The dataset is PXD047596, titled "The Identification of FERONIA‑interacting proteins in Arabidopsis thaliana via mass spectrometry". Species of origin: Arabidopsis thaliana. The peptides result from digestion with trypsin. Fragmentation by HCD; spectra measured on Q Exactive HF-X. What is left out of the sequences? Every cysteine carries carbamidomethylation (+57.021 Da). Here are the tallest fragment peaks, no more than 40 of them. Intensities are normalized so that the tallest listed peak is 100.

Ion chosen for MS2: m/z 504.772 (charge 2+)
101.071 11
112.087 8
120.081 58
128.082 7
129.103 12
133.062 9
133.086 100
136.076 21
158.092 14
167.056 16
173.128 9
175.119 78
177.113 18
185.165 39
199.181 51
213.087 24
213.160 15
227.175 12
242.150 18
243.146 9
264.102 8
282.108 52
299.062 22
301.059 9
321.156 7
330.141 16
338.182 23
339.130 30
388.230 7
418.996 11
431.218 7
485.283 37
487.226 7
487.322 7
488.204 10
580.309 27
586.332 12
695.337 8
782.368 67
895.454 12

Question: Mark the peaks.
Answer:
m/z 175.119: y1 +R
m/z 338.182: y2 +Y
m/z 580.309: y4 +LE
m/z 695.337: y5 +D
m/z 782.368: y6 +S
m/z 895.454: y7 +L
m/z 227.175: b2 +LL
m/z 158.092: y1-NH3
m/z 321.156: y2-NH3
m/z 199.181: a2
m/z 112.087: R-NH3 immonium
m/z 136.076: Y immonium

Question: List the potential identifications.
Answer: LLSDLEYR
Estimated confidence: confident
Alternative assignments: -

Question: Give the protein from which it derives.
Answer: UPF0603 protein At1g54780, chloroplastic (At1g54780, Q9ZVL6), residues 118 to 125.

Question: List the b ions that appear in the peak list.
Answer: b2.

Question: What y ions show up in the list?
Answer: y1, y2, y4, y5, y6 and y7.

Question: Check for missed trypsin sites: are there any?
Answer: It has none.